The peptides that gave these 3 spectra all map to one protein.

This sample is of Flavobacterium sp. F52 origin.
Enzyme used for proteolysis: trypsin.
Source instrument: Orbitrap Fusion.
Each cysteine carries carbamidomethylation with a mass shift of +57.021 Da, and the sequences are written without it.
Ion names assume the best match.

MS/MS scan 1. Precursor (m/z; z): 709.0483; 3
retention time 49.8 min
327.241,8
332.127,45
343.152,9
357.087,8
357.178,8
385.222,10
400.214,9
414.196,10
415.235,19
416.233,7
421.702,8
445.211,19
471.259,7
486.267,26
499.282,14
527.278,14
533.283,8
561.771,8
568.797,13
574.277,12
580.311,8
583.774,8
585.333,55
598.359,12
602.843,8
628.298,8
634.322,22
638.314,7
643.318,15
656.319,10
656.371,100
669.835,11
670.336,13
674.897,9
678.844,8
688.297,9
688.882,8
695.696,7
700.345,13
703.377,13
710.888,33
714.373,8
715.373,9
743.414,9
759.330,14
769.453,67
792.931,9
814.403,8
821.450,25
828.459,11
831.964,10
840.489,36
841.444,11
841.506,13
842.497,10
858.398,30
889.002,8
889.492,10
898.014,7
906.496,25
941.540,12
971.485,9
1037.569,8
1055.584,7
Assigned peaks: y4 (415.24) | y5 (486.27) | y6 (585.33) | y7 (656.37) | y8 (769.45) | y9 (840.49) | y10 (941.54) | y11 (1055.58) | b3 (332.13) | b4 (445.21) | b7 (688.30) | b8 (759.33) | b9 (858.40) | b10 (971.49) | y11-H2O (1037.57) | y14-H2O^2 (674.90) | y18-H2O^2 (831.96) | y19-NH3^2 (889.00) | parent-NH3^3 (703.38) | internal IGAD (357.18)
Rank 1: AMEIGADAVLVNTAIAVAGNPK (99%)

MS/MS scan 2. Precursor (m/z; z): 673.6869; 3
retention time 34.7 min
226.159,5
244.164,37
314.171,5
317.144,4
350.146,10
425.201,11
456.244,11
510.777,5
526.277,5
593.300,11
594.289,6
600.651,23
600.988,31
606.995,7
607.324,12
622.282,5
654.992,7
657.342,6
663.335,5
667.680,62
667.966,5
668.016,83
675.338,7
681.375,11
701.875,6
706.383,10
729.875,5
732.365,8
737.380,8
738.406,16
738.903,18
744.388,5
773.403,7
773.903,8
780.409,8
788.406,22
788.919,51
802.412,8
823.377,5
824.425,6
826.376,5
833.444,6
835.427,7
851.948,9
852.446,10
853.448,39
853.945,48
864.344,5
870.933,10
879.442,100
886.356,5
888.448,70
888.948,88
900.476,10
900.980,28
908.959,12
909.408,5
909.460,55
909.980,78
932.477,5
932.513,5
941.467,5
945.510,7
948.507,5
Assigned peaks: y2 (244.16) | y4 (456.24) | y5 (593.30) | y6 (706.38) | y7 (835.43) | y8 (948.51) | y11^2 (681.38) | y12^2 (738.41) | y13^2 (788.92) | y14^2 (853.45) | y15^2 (909.98) | y15^3 (607.00) | y16^2 (945.51) | b3 (314.17) | b11^2 (657.34) | b15^2 (888.45) | y13-NH3^2 (780.41) | y15-H2O^2 (900.98) | b4-H2O (425.20) | b7-H2O (826.38) | b13-H2O^2 (773.40) | b13-NH3^2 (773.90) | b15-H2O^2 (879.44) | parent-H2O^3 (667.68) | parent-NH3^3 (668.02) | internal HPD (350.15) | y12^2 M+1 (738.90) | y14^2 M+1 (853.95) | b15^2 M+1 (888.95)
Rank 1: EALETNWVKLEIHPDPK (99%)

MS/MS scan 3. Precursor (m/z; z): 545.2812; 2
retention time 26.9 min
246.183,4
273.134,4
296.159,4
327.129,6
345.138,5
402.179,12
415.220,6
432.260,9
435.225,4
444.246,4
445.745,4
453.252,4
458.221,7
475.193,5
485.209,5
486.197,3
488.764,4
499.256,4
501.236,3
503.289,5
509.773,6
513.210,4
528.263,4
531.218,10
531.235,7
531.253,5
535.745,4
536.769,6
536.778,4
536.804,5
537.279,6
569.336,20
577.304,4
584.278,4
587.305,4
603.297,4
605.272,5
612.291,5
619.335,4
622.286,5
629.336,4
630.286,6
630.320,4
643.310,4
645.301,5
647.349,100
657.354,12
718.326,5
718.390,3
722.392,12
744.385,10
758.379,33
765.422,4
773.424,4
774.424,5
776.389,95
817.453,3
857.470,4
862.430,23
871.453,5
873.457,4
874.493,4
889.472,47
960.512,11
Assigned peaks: y2 (246.18) | y3 (432.26) | y5 (647.35) | y6 (776.39) | y7 (889.47) | y8 (960.51) | y5-H2O (629.34) | y5-NH3 (630.32) | y6-H2O (758.38) | y7-H2O (871.45) | b3-H2O (296.16) | parent-NH3^2 (536.77) | internal ETN-H2O (327.13) | internal ETN (345.14) | internal ALET (415.22) | internal LETN (458.22) | internal ETNW (531.22)
Rank 1: EALETNWVK (99%)

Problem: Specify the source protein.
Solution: Thiazole synthase (thiG, A0ABY0L5B8, Flavobacterium anhuiense).

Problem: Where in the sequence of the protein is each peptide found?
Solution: EALETNWVK (91-99), EALETNWVKLEIHPDPK (91-107), AMEIGADAVLVNTAIAVAGNPK (197-218).

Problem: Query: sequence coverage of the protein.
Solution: They account for 39 of the protein's 258 residues (15%).